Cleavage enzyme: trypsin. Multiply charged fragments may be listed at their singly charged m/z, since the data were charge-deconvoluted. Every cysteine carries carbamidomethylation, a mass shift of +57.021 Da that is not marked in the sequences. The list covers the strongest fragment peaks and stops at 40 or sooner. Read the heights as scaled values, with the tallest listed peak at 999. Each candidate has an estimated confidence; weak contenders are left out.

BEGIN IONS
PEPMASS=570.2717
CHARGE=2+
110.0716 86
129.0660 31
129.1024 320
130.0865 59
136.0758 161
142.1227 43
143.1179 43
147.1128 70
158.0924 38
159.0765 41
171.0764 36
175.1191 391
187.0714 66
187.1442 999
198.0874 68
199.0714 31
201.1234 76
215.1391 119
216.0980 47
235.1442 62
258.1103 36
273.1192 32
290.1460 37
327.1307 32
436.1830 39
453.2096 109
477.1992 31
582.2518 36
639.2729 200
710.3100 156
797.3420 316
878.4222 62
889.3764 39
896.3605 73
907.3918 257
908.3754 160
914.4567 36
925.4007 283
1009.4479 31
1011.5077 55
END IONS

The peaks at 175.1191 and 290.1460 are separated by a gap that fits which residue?
They sit 115.0269 apart, and that matches aspartate (D) (residue mass 115.0269).

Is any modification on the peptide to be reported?
No, there is none to report.

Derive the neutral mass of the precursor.
1138.529 Da. Working: subtract the proton mass 1.00728 from the m/z, then multiply by 2.

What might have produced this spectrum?
TIQSAGEYDR, 99%

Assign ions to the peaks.
internal-AG 129.0660
Y immonium 136.0758
y1-NH3 158.0924
internal-SA 159.0765
y1 175.1191
internal-GE 187.0714
a2 187.1442
internal-QS-H2O 198.0874
b2 215.1391
internal-QS 216.0980
internal-AGE 258.1103
y2-NH3 273.1192
y2 290.1460
y3-NH3 436.1830
y3 453.2096
y4 582.2518
y5 639.2729
y6 710.3100
y7 797.3420
y8-H2O 907.3918
y8-NH3 908.3754
y8 925.4007

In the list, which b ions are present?
b2.

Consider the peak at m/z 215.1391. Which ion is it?
m/z 215.1391 is b2: the first 2 residues (TI), charge 1+.

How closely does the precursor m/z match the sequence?
Since the calculated m/z is 570.2700, the error works out to +3.0 ppm.